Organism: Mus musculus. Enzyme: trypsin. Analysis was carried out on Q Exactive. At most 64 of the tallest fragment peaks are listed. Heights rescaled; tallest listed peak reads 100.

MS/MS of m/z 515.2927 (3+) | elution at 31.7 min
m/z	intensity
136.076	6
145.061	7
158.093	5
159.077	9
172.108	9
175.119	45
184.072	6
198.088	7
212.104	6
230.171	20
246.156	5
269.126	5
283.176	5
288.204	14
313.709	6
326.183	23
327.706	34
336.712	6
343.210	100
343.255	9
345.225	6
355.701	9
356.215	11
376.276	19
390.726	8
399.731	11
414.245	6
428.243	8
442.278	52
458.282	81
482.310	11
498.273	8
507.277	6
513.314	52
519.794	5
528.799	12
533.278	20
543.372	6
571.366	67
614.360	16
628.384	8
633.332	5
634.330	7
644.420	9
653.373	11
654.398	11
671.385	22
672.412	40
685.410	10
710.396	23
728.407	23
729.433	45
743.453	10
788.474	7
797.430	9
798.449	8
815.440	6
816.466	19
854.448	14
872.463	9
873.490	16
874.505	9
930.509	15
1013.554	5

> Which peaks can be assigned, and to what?
175.119 (y1 +R) | 246.156 (y2 +A) | 343.210 (y3 +P) | 172.108 (y3 2+) | 442.278 (y4 +V) | 513.314 (y5 +A) | 614.360 (y6 +T) | 671.385 (y7 +G) | 728.407 (y8 +G) | 815.440 (y9 +S) | 872.463 (y10 +G) | 343.255 (b1 +(tmt)-L) | 458.282 (b2 +D) | 571.366 (b3 +L) | 672.412 (b4 +T) | 729.433 (b5 +G) | 816.466 (b6 +S) | 873.490 (b7 +G) | 930.509 (b8 +G) | 158.093 (y1-NH3) | 326.183 (y3-NH3) | 653.373 (y7-H2O) | 710.396 (y8-H2O) | 355.701 (y8-H2O 2+) | 797.430 (y9-H2O) | 854.448 (y10-H2O) | 654.398 (b4-H2O) | 798.449 (b6-H2O) | 1013.554 (b9-H2O) | 543.372 (a3) | 644.420 (a4) | 788.474 (a6) | 145.061 (internal-GS) | 159.077 (internal-TG) | 230.171 (tag ion)

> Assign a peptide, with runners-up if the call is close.
(tmt)-LDLTGSGGTAVPAR, 0.99

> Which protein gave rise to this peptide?
Heat shock 70 kDa protein 12A (Hspa12a, Q8K0U4), residues 626 to 639.